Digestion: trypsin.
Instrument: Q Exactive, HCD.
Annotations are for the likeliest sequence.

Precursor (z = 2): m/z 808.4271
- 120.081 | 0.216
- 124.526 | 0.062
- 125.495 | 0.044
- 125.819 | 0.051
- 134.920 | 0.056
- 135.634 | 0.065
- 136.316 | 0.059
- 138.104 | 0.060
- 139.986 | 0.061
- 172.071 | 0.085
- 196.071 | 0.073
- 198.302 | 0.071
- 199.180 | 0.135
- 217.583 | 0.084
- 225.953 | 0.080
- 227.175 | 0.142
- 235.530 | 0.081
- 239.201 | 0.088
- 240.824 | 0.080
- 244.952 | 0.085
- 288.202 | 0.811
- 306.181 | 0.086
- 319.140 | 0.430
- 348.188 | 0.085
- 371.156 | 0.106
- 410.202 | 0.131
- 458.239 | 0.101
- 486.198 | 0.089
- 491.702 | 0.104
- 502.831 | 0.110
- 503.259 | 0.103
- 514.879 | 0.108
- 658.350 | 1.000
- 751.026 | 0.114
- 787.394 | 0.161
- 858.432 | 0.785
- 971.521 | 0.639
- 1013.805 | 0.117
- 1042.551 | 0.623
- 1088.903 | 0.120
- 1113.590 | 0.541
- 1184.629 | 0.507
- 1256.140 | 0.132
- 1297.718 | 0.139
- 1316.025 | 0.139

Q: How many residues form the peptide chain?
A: 16 residues.

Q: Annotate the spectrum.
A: 288.202 y2 +LR, 658.350 y6, 787.394 y7 +E, 858.432 y8 +A, 971.521 y9 +L, 1042.551 y10 +A, 1113.590 y11 +A, 1184.629 y12 +A, 1297.718 y13 +L, 319.140 b3 +FGN, 503.259 b5 +LA, 172.071 internal GN, 371.156 internal PGTD, 120.081 imm. F

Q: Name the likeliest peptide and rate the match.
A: FGNLAAALAEPGTDLR
Conf.: 0.99
Not ruled out: none in contention

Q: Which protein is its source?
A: Formate-dependent phosphoribosylglycinamide formyltransferase (purT, A0A2K8U2J2), residues 337 to 352.

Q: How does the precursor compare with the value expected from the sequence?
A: Theoretical m/z 808.4256; mass error +1.9 ppm.